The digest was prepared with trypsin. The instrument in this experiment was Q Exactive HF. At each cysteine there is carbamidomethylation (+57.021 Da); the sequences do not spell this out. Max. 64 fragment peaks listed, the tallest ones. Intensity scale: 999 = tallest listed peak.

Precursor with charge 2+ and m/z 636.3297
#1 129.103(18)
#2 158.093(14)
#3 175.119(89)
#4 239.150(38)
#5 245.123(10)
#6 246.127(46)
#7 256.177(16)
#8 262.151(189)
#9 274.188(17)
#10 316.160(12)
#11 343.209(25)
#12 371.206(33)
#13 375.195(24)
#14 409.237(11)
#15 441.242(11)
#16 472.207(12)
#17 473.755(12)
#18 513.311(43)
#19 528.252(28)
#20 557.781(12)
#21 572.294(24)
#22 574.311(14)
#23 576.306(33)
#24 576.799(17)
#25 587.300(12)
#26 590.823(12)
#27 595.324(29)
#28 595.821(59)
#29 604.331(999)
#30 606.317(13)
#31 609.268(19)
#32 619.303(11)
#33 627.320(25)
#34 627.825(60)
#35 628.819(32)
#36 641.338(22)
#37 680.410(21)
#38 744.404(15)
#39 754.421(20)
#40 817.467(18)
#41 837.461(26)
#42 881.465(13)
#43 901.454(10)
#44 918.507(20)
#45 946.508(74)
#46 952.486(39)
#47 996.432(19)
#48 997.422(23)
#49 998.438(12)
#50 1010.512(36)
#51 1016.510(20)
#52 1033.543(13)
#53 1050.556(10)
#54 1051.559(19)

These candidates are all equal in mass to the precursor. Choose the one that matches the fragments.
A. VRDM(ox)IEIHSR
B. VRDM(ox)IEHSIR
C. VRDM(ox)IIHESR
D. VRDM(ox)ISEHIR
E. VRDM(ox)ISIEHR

Answer C: VRDM(ox)IIHESR. Matched b and y ions per candidate: 9 for A, 7 for B, 12 for C, 7 for D and 7 for E.

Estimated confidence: high, 99%
Peak labels: 158.093 is y1-NH3; 175.119 is y1; 239.150 is b2-NH3; 245.123 is y2-NH3; 256.177 is b2; 262.151 is y2; 343.209 is a3; 371.206 is b3; 441.242 is b7++; 528.252 is y4; 604.331 is precursor-CH4SO++; 627.320 is precursor-H2O++; 641.338 is y5; 680.410 is b6-CH4SO; 744.404 is b6; 754.421 is y6; 817.467 is b7-CH4SO; 837.461 is y7-CH4SO; 881.465 is b7; 901.454 is y7; 946.508 is b8-CH4SO; 952.486 is y8-CH4SO; 1010.512 is b8; 1033.543 is b9-CH4SO